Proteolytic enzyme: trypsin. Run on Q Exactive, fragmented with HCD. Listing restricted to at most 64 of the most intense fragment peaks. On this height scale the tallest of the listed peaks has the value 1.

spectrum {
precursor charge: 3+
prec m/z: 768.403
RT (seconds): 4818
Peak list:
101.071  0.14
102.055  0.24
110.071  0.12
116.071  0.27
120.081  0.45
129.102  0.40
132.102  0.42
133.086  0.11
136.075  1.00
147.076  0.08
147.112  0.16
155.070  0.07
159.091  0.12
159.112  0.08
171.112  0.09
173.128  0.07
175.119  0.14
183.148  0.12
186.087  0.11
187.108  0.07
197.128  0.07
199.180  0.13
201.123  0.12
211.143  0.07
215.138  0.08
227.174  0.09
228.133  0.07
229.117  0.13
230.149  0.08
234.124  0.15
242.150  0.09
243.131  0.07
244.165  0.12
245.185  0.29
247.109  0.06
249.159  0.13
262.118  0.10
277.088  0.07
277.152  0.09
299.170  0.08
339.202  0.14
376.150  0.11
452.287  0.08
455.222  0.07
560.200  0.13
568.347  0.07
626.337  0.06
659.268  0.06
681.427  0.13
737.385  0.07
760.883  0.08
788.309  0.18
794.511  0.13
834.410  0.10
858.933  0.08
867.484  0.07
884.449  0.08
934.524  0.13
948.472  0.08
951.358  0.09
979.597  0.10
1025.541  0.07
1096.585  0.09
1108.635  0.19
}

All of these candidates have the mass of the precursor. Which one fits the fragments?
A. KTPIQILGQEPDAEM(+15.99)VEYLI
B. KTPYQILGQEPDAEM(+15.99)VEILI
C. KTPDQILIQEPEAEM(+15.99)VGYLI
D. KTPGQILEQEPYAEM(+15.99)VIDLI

Best fit: A

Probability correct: 99%
Annotation: 101.071 -> Imm-Q, 102.055 -> Imm-E, 132.102 -> y1+, 136.075 -> Imm-Y, 227.174 -> y2-H2O+, 230.149 -> b2+, 245.185 -> y2+, 299.170 -> LGQ internal, 339.202 -> PIQ internal, 376.150 -> EM(+15.99)V internal, 452.287 -> PIQI internal, 560.200 -> PDAEM(+15.99) internal, 568.347 -> b5+, 659.268 -> PDAEM(+15.99)V internal, 681.427 -> b6+, 794.511 -> b7+, 834.410 -> b15++, 948.472 -> b17++, 979.597 -> b9+, 1108.635 -> b10+